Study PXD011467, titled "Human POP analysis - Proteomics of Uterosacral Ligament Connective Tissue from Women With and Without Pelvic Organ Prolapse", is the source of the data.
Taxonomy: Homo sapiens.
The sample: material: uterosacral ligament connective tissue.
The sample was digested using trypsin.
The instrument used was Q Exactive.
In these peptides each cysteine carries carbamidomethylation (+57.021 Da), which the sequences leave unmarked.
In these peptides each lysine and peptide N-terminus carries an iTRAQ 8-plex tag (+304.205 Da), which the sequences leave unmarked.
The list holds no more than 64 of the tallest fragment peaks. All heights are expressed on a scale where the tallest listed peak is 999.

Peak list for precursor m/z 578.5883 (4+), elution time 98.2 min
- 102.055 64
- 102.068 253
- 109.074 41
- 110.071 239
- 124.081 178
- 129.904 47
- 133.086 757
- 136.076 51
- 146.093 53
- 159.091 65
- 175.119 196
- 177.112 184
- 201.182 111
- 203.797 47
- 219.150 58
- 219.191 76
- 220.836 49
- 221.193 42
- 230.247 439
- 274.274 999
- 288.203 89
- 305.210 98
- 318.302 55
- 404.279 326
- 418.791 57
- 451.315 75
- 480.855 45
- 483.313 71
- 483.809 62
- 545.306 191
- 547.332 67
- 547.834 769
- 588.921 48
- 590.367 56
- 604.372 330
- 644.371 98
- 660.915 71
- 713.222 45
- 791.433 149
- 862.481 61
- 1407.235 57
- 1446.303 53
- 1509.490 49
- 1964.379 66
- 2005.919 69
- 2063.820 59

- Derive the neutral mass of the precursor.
  It is 2310.324 Da, since (m/z − 1.00728) × 4 gives that value.

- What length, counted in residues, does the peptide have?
  Peptide length = 14 residues.

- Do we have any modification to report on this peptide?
  Modifications to report: none.

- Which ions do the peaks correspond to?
  175.119: y1
288.203: y2
545.306: y4
644.371: y5
791.433: y6
862.481: y7
404.279: b1
418.791: b2++
483.313: b3++
547.834: b4++
604.372: b5++
660.915: b6++
102.055: imm(E)
305.210: tag ion

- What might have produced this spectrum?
  VKEEIIEAFVQELR, 0.99

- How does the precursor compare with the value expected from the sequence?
  Error -7.2 ppm vs. calculated m/z 578.5925.

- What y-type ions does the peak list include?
  y1, y2, y4, y5, y6 and y7.

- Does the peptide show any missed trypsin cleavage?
  No cut occurred after K2, so the count is 1.

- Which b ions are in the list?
  b1, b2, b3, b4, b5 and b6.